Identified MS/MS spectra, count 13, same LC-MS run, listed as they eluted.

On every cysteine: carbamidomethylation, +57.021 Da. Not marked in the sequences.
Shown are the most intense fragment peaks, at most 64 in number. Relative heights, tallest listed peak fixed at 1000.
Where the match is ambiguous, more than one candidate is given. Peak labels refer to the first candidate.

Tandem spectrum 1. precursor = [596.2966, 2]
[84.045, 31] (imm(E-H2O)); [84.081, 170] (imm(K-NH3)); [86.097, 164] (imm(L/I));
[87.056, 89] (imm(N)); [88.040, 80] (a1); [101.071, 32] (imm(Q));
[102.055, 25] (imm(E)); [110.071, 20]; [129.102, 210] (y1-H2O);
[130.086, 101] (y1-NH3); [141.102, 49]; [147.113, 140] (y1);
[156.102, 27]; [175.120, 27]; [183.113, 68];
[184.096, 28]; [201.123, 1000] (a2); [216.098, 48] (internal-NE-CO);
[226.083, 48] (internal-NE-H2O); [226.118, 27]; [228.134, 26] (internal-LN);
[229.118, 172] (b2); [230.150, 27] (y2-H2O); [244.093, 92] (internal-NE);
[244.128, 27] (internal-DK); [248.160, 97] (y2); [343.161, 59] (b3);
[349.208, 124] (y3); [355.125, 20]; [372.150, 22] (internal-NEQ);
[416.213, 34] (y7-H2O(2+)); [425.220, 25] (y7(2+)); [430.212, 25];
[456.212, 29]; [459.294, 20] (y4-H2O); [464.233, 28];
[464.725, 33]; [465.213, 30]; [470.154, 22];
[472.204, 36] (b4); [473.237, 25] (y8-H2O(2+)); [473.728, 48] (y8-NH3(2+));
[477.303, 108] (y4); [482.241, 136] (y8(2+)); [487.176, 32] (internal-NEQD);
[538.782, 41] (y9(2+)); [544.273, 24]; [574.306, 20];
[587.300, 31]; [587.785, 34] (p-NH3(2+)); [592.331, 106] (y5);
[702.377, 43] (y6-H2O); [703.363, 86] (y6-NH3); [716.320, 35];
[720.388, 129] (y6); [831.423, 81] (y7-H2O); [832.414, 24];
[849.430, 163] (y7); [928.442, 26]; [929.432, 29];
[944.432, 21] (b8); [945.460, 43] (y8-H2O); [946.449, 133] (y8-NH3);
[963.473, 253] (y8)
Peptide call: DLNEQDKTTK
Estimated confidence: high, 99%

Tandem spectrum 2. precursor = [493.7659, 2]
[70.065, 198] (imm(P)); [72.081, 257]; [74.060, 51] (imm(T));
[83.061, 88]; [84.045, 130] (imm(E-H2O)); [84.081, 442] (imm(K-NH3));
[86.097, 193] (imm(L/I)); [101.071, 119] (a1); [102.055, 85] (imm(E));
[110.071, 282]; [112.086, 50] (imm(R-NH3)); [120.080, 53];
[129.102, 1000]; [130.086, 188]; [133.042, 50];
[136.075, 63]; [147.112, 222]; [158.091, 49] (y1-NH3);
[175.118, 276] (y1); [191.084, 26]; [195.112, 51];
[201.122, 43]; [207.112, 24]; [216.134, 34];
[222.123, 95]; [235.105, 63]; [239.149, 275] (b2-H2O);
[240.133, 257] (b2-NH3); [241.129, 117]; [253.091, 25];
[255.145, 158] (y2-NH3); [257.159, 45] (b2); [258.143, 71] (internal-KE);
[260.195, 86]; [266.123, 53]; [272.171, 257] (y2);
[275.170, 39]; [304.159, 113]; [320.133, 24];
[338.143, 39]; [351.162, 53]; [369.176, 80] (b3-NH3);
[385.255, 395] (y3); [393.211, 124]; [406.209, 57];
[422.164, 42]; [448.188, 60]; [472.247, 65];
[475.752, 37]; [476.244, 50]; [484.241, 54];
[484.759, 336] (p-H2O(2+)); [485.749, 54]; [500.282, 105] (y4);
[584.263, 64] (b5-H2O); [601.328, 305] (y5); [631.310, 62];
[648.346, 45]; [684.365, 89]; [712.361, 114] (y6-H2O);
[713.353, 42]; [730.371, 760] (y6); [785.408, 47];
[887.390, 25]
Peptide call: QKETDIPR
Estimated confidence: high, 99%

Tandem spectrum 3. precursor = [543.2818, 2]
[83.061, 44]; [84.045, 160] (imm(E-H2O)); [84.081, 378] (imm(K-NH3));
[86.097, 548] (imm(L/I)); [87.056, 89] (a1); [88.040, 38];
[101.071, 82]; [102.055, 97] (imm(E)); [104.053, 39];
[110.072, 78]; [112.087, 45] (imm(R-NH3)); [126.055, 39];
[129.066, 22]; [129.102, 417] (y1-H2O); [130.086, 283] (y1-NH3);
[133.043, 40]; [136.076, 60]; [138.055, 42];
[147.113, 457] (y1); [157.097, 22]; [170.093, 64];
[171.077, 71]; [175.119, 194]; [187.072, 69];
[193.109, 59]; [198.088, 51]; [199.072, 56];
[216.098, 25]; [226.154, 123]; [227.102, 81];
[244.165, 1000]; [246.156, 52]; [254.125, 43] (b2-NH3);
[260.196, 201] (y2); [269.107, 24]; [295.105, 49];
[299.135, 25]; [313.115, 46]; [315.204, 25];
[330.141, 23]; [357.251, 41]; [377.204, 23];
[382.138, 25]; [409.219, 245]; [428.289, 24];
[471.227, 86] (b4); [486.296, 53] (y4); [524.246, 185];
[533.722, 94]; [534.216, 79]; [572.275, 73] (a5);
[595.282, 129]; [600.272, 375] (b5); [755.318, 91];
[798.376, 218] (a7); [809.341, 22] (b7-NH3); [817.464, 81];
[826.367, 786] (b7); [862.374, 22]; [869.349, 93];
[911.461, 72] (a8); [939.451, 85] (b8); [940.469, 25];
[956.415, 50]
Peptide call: NRAEEPEIK
Estimated confidence: high, 98%

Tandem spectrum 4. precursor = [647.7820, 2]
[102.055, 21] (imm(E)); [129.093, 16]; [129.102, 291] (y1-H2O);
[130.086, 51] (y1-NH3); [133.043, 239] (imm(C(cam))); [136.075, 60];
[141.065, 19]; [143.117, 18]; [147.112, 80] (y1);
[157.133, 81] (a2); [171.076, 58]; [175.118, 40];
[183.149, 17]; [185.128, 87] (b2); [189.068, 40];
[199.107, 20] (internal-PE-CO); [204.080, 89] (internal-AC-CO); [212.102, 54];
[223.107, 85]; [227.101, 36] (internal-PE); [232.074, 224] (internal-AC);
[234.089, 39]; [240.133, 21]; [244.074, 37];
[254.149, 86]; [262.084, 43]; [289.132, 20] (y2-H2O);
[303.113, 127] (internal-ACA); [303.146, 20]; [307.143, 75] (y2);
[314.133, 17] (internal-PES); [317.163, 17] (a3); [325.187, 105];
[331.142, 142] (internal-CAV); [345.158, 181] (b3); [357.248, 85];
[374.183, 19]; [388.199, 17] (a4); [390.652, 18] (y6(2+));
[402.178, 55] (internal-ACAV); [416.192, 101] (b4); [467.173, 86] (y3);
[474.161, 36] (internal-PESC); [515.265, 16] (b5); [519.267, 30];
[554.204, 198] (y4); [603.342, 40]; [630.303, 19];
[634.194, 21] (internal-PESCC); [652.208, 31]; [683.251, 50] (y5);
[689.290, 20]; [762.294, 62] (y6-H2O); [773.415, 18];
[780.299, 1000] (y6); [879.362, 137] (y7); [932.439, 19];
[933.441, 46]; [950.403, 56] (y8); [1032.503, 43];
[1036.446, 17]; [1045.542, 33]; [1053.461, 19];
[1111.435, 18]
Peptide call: LACAVPESCCK
Estimated confidence: high, 99%

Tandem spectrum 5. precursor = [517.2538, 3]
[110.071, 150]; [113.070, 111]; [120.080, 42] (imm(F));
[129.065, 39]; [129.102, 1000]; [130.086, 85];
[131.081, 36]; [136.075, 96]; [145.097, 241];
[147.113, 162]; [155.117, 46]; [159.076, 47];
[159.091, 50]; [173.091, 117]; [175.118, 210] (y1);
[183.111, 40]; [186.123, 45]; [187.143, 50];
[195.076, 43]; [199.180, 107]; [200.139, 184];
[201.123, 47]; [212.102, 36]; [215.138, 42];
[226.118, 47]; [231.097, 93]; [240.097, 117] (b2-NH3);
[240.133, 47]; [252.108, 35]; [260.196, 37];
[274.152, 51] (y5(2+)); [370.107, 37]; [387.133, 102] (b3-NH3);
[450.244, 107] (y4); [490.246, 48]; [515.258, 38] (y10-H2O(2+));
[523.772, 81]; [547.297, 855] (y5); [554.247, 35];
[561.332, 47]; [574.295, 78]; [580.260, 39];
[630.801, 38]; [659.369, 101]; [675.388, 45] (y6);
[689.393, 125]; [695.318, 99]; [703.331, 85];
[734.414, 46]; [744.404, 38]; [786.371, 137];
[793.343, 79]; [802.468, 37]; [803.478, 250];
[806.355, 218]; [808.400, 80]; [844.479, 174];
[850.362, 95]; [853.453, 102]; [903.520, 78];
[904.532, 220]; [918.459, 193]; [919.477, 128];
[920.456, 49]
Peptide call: QQM[+15.9949]VEDGAKPAFGR
Estimated confidence: fairly high, 90%

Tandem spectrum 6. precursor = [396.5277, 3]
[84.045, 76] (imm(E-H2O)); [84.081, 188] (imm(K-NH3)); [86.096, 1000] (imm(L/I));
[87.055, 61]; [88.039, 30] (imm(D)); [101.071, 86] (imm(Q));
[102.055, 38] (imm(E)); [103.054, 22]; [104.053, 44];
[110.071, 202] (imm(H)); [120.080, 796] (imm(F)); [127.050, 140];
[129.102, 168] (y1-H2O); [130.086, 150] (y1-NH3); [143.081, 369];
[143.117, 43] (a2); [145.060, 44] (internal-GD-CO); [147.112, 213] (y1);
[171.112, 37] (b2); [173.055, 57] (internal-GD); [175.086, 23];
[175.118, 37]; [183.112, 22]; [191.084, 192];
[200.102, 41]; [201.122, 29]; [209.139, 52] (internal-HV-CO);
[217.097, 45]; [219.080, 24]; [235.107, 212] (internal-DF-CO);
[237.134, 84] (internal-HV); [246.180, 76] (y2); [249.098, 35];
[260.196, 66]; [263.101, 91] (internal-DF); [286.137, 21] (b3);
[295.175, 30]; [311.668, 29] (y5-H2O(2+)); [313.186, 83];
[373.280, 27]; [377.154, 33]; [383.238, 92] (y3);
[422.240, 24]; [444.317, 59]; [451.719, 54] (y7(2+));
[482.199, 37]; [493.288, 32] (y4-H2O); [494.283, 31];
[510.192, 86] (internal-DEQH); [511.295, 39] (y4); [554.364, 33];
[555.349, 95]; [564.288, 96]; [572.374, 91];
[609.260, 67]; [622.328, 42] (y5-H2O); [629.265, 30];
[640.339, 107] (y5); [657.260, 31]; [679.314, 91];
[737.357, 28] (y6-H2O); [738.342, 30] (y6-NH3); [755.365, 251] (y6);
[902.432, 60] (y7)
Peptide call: LGDFDEQHVK
Estimated confidence: high, 99%

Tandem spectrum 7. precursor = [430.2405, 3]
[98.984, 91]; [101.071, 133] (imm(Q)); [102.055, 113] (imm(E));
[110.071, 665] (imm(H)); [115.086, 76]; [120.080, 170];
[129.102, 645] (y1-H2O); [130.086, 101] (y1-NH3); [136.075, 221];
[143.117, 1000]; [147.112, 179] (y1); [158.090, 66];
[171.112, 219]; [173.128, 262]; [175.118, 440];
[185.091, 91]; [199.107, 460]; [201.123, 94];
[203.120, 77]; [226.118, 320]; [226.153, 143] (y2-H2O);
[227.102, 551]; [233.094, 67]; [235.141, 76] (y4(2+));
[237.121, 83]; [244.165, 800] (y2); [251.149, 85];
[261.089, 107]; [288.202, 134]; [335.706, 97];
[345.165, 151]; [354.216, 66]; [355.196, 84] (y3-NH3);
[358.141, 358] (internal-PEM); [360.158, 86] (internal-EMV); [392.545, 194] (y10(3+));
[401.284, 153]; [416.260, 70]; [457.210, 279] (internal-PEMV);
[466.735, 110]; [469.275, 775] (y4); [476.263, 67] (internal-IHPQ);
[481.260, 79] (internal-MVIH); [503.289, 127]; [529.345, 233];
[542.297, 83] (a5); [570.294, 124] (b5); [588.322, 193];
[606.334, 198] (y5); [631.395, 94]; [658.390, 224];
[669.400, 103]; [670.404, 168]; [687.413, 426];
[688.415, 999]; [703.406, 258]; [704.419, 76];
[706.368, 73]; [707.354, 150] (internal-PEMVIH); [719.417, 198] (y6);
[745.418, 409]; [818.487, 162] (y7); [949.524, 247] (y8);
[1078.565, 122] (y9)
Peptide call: IPEMVIHPQPK
Estimated confidence: high, 99%

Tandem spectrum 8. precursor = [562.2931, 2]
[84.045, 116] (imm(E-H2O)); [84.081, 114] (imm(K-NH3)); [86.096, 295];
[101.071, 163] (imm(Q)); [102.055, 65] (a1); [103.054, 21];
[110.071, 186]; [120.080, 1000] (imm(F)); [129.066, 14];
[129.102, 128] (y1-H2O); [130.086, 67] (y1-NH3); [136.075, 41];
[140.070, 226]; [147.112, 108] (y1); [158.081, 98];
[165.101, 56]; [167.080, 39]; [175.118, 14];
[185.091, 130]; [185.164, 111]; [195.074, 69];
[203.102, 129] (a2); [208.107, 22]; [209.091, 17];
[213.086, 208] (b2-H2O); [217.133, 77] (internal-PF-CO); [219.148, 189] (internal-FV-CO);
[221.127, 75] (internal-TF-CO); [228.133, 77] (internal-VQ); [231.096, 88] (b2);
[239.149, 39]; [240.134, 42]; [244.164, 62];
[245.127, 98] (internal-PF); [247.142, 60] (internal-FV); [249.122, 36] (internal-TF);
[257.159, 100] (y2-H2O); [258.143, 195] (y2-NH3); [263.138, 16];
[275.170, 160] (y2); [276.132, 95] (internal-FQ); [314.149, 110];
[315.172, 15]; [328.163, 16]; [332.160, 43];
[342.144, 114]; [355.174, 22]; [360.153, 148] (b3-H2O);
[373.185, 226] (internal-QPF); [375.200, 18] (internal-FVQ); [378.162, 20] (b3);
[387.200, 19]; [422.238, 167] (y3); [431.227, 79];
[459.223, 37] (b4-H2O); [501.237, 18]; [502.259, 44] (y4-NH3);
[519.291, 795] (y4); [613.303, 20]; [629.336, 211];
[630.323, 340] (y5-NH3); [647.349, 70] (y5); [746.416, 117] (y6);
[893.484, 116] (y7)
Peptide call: ETFVQPFQK
Estimated confidence: high, 99%

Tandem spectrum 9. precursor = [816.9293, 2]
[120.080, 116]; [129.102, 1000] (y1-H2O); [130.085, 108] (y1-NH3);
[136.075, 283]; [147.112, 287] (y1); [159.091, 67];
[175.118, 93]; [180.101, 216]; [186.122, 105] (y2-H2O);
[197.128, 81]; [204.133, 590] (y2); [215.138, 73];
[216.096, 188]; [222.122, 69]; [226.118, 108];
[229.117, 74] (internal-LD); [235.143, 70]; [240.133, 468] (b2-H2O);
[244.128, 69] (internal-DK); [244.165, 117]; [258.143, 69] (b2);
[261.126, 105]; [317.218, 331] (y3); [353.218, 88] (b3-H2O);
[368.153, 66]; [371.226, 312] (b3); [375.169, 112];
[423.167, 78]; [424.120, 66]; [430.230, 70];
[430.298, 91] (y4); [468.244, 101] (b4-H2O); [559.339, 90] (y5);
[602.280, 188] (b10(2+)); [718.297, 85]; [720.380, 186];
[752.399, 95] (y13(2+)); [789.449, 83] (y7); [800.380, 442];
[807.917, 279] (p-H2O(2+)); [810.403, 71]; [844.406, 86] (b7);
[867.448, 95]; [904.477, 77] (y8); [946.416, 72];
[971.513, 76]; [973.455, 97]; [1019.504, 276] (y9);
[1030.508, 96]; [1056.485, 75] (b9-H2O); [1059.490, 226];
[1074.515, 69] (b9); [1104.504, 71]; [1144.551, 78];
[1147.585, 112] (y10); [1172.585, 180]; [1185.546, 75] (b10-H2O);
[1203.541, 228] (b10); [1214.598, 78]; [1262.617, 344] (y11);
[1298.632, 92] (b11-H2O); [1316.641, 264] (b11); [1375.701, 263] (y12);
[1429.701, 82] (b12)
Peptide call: EKLDKDDMVELLGK
Estimated confidence: high, 99%

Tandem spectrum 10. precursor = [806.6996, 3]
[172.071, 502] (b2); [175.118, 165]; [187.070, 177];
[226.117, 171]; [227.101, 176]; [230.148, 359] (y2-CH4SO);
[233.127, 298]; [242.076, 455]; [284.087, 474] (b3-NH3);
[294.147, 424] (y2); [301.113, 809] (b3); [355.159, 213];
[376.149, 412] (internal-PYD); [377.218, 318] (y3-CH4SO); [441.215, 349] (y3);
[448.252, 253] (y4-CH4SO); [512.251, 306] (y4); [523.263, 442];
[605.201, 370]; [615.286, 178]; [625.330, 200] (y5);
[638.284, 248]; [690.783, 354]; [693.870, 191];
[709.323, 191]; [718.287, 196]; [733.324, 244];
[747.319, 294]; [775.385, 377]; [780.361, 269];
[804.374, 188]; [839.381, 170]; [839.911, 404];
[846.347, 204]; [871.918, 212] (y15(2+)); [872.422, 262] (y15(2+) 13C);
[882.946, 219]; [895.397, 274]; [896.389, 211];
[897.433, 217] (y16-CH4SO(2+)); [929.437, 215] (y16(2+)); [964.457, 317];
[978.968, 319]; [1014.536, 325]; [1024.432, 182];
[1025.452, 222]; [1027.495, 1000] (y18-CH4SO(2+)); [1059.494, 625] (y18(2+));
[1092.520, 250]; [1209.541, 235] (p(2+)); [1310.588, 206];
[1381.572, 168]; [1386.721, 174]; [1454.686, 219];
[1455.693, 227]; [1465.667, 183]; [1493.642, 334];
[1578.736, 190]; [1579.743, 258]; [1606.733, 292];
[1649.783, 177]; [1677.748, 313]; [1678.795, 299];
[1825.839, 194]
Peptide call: NGEPYDYEGPRESEGIIAFM[+15.9949]K
Estimated confidence: fairly high, 90%

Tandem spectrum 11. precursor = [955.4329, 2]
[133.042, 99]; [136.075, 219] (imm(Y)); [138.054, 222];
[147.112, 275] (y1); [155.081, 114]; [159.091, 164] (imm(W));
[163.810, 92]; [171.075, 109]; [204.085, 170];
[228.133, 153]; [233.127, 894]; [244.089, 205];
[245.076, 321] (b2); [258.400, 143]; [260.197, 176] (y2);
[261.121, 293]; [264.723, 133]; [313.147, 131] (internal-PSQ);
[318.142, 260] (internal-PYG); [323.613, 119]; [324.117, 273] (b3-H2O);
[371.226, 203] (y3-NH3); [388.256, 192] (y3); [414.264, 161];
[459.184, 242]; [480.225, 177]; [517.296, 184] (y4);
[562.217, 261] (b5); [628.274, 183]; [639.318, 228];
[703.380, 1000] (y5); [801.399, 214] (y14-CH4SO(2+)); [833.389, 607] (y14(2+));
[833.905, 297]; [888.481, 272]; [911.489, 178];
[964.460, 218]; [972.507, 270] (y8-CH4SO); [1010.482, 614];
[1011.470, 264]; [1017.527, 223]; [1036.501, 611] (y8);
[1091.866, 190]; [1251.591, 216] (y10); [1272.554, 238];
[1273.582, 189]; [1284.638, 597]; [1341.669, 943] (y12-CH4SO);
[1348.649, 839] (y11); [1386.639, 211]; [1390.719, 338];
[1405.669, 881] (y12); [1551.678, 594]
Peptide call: EDPYGPSQSM[+15.9949]VWEQIK
Estimated confidence: high, 99%

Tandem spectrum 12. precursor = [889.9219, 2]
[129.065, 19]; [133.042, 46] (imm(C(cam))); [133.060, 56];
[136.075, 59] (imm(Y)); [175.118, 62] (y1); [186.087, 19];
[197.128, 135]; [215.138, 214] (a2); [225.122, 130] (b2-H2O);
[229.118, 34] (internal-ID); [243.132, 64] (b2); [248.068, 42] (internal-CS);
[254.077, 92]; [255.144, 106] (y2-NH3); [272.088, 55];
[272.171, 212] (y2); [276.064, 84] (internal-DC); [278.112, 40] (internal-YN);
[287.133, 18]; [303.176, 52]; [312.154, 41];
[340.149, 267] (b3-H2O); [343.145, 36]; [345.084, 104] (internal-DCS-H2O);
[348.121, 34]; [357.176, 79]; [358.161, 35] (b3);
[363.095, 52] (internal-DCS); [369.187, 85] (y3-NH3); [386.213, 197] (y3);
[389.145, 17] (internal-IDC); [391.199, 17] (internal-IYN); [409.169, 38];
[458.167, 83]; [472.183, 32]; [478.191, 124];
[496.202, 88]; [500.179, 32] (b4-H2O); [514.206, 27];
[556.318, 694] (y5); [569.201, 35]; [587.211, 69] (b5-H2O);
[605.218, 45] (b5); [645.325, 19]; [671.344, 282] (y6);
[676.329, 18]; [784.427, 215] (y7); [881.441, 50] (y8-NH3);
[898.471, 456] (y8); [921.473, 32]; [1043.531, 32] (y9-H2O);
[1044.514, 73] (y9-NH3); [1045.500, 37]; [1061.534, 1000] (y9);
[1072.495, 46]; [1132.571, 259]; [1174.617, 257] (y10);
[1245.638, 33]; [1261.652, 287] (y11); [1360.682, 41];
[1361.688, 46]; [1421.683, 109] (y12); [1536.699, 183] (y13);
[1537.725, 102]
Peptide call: EIDCSIYNLDGINPR
Estimated confidence: high, 99%

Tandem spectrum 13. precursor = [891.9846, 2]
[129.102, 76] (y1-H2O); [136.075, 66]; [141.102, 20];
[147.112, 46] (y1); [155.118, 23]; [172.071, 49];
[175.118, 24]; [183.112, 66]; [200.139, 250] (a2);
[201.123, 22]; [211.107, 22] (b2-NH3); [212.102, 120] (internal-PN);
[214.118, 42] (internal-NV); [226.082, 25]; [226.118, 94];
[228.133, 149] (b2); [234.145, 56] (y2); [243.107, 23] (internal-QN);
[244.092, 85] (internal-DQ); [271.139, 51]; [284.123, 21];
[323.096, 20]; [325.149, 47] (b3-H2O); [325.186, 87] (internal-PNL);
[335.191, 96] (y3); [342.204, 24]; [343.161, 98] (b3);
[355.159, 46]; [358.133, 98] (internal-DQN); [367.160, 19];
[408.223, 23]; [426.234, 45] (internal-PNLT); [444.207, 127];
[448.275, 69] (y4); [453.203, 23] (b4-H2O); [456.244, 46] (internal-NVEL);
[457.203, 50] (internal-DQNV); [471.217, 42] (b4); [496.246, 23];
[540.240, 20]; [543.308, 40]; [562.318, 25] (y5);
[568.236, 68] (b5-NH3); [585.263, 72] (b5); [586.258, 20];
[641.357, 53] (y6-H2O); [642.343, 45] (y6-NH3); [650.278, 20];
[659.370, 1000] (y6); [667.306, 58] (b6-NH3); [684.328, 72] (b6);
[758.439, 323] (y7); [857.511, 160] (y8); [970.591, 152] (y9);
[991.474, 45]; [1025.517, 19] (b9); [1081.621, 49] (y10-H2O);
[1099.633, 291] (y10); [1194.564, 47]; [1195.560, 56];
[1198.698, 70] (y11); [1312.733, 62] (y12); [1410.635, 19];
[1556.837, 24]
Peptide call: NIDQNVELVVPNLTSK
Estimated confidence: high, 99%

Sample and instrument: Material from Mytilus edulis was analysed. Sample conditions: material: digestive gland mitochondria; extract: phosphoprotein enrichment; treatment: hypoxia-reoxygenation (10 min anoxia, 15 min reoxygenation). Proteolysis: trypsin. Acquisition was done on Q Exactive.